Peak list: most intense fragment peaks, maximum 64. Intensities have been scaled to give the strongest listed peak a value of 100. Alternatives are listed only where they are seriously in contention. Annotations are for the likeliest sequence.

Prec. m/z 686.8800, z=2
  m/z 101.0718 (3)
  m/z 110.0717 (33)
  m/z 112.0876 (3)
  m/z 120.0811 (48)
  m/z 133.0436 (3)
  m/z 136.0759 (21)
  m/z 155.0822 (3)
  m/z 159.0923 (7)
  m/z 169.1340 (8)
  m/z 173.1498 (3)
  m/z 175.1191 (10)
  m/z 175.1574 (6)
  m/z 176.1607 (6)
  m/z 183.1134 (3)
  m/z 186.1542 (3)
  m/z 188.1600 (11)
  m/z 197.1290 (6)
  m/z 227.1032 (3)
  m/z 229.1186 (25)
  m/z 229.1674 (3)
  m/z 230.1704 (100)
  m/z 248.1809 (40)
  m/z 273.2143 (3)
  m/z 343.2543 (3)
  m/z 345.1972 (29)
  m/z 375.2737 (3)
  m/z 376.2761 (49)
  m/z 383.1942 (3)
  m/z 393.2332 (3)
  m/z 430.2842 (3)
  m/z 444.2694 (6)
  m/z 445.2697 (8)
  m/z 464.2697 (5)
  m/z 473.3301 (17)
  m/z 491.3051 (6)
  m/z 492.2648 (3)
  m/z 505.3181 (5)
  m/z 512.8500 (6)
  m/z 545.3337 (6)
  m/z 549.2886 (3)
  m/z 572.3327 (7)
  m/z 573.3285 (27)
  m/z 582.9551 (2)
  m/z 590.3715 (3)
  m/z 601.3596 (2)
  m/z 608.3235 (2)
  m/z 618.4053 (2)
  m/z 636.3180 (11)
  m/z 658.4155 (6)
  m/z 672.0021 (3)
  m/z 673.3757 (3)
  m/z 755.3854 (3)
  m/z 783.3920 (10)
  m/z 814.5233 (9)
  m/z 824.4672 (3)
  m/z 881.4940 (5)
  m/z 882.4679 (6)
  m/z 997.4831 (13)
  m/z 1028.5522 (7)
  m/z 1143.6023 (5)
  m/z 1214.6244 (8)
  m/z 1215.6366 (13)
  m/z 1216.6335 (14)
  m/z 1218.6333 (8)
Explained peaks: {"y1": 376.2761, "y2": 491.3051, "y3": 590.3715, "y5": 824.4672, "y6": 881.4940, "y7": 1028.5522, "b1": 345.1972, "b2": 492.2648, "b3": 549.2886, "b4": 636.3180, "b5": 783.3920, "b6": 882.4679, "b7": 997.4831, "a2": 464.2697, "a4": 608.3235, "imm F": 120.0811, "cleaved tag": 230.1704}
Leading candidate: [+229.1629]-DFGSFVDK[+229.1629]
Probability correct: 0.99
Also possible: none
Modifications: a TMT 6/10/11-plex tag on the N-terminus and a TMT 6/10/11-plex tag on K8
Chemical formula: C58[13C]8H99N11[15N]2O18
Calculated monoisotopic mass: 1371.7440 Da
Error: +1.0 ppm
Explained intensity: 45%
Bond coverage: 7 of 7
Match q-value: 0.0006
Protein match: Albumin (ALB, P49064)

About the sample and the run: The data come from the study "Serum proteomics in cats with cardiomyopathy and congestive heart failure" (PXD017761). Sample source (organism): Felis catus. The study looks for serum protein biomarkers of feline primary cardiomyopathy with congestive heart failure. Serum from cats with cardiomyopathy and congestive heart failure, cats with asymptomatic cardiomyopathy and healthy cats was compared by TMT-based quantitative proteomics. Each run is a TMT sixplex pool of five samples plus a pooled internal standard. Serum proteins reduced (DTT), alkylated (IAA), acetone-precipitated, trypsin-digested, TMT sixplex labelled with pooled internal standard (126); nanoLC C18 120 min gradient on Q Exactive Plus, positive DDA Top8, HCD. Experimental condition: material: serum. Proteolysis: trypsin.